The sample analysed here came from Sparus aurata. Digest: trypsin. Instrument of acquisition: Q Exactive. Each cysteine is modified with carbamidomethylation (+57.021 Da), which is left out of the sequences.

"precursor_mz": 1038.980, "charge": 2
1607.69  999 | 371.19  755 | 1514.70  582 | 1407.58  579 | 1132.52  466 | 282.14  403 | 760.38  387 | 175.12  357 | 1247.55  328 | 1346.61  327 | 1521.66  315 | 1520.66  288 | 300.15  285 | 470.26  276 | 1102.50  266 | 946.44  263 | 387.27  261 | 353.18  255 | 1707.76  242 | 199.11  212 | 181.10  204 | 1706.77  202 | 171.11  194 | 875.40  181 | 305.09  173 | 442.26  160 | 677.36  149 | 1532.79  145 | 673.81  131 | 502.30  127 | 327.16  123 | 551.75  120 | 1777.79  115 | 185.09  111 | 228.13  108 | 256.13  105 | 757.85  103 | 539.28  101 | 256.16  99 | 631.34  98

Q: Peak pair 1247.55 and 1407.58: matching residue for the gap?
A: The residue matching the gap of 160.03 is cysteine (C) with carbamidomethylation, residue mass 160.03.

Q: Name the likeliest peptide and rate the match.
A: PTTAVSLCDWADEEDIVR
How sure: 0.99

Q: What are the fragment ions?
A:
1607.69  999 [y13] | 371.19  755 [b4] | 1514.70  582 [n/a] | 1407.58  579 [y11] | 1132.52  466 [y9] | 282.14  403 [b3-H2O] | 760.38  387 [y6] | 175.12  357 [y1] | 1247.55  328 [y10] | 1346.61  327 [n/a] | 1521.66  315 [y12 M+1] | 1520.66  288 [y12] | 300.15  285 [b3] | 470.26  276 [b5] | 1102.50  266 [n/a] | 946.44  263 [y8] | 387.27  261 [y3] | 353.18  255 [b4-H2O] | 1707.76  242 [y14 M+1] | 199.11  212 [b2] | 181.10  204 [b2-H2O] | 1706.77  202 [y14] | 171.11  194 [a2] | 875.40  181 [y7] | 305.09  173 [n/a] | 442.26  160 [a5] | 677.36  149 [n/a] | 1532.79  145 [n/a] | 673.81  131 [n/a] | 502.30  127 [y4] | 327.16  123 [n/a] | 551.75  120 [n/a] | 1777.79  115 [y15] | 185.09  111 [n/a] | 228.13  108 [n/a] | 256.13  105 [n/a] | 757.85  103 [n/a] | 539.28  101 [b6-H2O] | 256.16  99 [n/a] | 631.34  98 [y5]

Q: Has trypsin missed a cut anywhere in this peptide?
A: There are none.

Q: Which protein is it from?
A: Envoplakin-like (LOC115575925, A0A671U1Y1), residues 391 to 408.